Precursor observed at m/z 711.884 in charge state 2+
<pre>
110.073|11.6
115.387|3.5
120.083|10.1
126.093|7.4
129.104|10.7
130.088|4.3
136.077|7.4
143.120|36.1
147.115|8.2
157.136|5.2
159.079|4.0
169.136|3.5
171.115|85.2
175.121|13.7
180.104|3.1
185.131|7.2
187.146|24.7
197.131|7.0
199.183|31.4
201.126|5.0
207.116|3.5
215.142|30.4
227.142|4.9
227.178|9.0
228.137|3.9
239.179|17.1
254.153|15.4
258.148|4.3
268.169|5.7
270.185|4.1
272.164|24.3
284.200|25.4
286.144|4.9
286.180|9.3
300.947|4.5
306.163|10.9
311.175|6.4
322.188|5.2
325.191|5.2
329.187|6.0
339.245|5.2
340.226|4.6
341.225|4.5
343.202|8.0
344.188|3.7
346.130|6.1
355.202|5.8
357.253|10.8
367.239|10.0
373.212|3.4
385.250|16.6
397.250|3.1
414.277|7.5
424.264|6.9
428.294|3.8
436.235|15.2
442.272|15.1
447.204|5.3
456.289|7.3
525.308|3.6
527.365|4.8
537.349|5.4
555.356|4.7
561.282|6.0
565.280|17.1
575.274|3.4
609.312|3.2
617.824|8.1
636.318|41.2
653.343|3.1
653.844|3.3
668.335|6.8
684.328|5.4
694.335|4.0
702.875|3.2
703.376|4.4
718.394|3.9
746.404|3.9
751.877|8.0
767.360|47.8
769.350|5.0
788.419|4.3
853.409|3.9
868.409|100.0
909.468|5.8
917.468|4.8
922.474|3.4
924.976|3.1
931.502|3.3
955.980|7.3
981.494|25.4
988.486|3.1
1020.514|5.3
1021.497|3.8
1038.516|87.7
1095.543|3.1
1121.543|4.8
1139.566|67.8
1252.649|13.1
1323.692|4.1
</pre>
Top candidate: VALTGLTMAENFR (99%)
Mods: none
Molecular formula: C62H103N17O19S
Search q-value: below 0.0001
Fragment ions:
868.409 → y(7)
1038.516 → y(9)
171.115 → b(2)
1139.566 → y(10)
767.360 → y(6)
636.318 → y(5)
143.120 → a(2)
215.142 → internal LT
284.200 → b(3)
981.494 → y(8)
187.146 → internal LT-CO
272.164 → internal LTG
565.280 → y(4)
385.250 → b(4)
254.153 → internal LTG-H2O
436.235 → y(3)
442.272 → b(5)
175.121 → y(1)
1252.649 → y(11)
357.253 → a(4)
120.083 → imm. F
367.239 → b(4)-H2O
286.180 → internal ALT
617.824 → y(11)-H2O 2+
343.202 → internal ALTG
414.277 → a(5)
185.131 → internal AL
197.131 → internal LT-H2O
424.264 → b(5)-H2O
561.282 → y(10)-H2O 2+
268.169 → internal ALT-H2O
537.349 → b(6)-H2O
1020.514 → y(9)-H2O
322.188 → y(2)
157.136 → internal AL-CO
527.365 → a(6)
555.356 → b(6)
703.376 → precursor-NH3 2+
1323.692 → y(12)
159.079 → internal TG
1021.497 → y(9)-NH3
373.212 → internal TGLT
653.844 → y(12)-H2O 2+ isotope
702.875 → precursor-H2O 2+
653.343 → y(12)-H2O 2+

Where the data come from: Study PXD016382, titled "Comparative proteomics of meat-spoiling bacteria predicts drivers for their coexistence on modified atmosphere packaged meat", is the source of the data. Recorded for this sample: material: bacterial cells; medium: meat simulation medium; time: exponential growth phase. The protease here was trypsin. Instrument: Q Exactive HF-X (fragmentation by HCD).